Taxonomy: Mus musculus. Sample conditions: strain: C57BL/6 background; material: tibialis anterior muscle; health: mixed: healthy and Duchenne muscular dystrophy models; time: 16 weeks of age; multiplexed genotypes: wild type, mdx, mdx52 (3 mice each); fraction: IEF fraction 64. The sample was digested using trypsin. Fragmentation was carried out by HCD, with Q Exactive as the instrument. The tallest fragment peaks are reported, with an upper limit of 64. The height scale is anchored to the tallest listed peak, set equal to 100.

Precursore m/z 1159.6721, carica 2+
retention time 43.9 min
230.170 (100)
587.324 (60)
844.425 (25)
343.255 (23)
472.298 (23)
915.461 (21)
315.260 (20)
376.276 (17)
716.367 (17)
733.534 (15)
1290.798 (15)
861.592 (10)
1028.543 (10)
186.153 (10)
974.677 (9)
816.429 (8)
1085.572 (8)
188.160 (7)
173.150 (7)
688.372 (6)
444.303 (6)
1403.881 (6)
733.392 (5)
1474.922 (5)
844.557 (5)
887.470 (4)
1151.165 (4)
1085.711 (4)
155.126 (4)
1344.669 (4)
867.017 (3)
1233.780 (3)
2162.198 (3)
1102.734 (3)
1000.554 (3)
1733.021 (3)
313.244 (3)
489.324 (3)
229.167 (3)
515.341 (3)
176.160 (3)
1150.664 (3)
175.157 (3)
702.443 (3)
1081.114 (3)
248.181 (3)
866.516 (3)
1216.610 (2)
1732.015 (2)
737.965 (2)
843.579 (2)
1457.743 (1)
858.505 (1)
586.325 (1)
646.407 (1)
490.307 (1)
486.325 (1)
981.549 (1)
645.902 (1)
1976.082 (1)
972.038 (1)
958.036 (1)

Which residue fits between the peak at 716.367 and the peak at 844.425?
Here the gap is 128.058, a match for glutamine (Q) with its residue mass of 128.059.

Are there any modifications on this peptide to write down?
Yes. Present: a TMT 6/10/11-plex tag on the N-terminus, a TMT 6/10/11-plex tag on K13 and a TMT 6/10/11-plex tag on K14.

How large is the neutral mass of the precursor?
2317.330 Da, found by subtracting 1.00728 from the m/z and multiplying the difference by 2.

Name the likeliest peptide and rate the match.
- [+229.1629]-IEDEQALGMQLQK[+229.1629]K[+229.1629] (firm)

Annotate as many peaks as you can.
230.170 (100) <cleaved tag>
587.324 (60) <b3>
844.425 (25) <b5>
343.255 (23) <b1>
472.298 (23) <b2>
915.461 (21) <b6>
315.260 (20) <a1>
376.276 (17) <y1>
716.367 (17) <b4>
733.534 (15) <y2>
1290.798 (15) <y7>
861.592 (10) <y3>
1028.543 (10) <b7>
186.153 (10) <unknown>
974.677 (9) <y4>
816.429 (8) <a5>
1085.572 (8) <b8>
188.160 (7) <unknown>
173.150 (7) <unknown>
688.372 (6) <a4>
444.303 (6) <a2>
1403.881 (6) <y8>
733.392 (5) <unknown>
1474.922 (5) <y9>
844.557 (5) <unknown>
887.470 (4) <a6>
1151.165 (4) <prec-NH3²⁺>
1085.711 (4) <y5-NH3>
155.126 (4) <unknown>
1344.669 (4) <b10>
867.017 (3) <y11²⁺ iso1>
1233.780 (3) <y6>
2162.198 (3) <unknown>
1102.734 (3) <y5>
1000.554 (3) <a7>
1733.021 (3) <y11 iso1>
313.244 (3) <unknown>
489.324 (3) <unknown>
229.167 (3) <unknown>
515.341 (3) <unknown>
176.160 (3) <unknown>
1150.664 (3) <prec-H2O²⁺>
175.157 (3) <unknown>
702.443 (3) <y8²⁺>
1081.114 (3) <unknown>
248.181 (3) <unknown>
866.516 (3) <y11²⁺>
1216.610 (2) <b9>
1732.015 (2) <y11>
737.965 (2) <y9²⁺>
843.579 (2) <y3-H2O>
1457.743 (1) <b11>
858.505 (1) <unknown>
586.325 (1) <unknown>
646.407 (1) <y7²⁺ iso1>
490.307 (1) <unknown>
486.325 (1) <QK[+229.1629] internal>
981.549 (1) <unknown>
645.902 (1) <y7²⁺>
1976.082 (1) <y13>
972.038 (1) <b13²⁺>
958.036 (1) <unknown>